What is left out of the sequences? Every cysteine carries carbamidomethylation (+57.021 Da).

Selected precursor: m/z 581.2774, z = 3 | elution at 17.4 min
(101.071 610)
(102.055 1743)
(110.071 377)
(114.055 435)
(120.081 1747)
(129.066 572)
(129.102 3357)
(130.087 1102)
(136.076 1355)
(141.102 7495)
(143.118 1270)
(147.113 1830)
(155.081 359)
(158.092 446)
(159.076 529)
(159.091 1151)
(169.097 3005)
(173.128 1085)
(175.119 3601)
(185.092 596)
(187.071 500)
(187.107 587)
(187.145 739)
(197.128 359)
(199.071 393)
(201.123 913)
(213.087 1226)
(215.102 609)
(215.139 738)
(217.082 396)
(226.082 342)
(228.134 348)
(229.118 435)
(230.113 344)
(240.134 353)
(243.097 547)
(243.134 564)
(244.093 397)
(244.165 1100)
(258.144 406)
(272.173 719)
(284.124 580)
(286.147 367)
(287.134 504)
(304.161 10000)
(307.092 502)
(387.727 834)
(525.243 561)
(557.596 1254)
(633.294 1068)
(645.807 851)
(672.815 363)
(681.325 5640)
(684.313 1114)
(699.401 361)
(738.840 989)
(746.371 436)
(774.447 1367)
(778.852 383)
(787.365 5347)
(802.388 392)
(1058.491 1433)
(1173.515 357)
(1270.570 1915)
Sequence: APPDAPNREEVFDER, 0.90
Chemical formula: C74H112N22O27; Theoretical neutral mass: 1740.8067 Da; Backbone bonds with an ion: 7 of 14; Residues whose order the peaks leave open: P6-D13
Interpreted peaks: 102.055 imm E; 120.081 imm F; 141.102 a2; 158.092 y1-NH3; 159.076 internal-DA-CO; 169.097 b2; 175.119 y1; 185.092 internal-PD-CO; 187.071 internal-DA; 201.123 internal-EV-CO; 213.087 internal-PD; 229.118 internal-EV; 284.124 internal-PDA; 286.147 y2-H2O; 287.134 y2-NH3; 304.161 y2; 525.243 y13^3; 557.596 y14^3; 645.807 y10^2; 672.815 y11-NH3^2; 681.325 y11^2; 738.840 y12^2; 778.852 y13-NH3^2; 787.365 y13^2; 802.388 b8-NH3

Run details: Organism: Homo sapiens. Peptide fragmentation: HCD.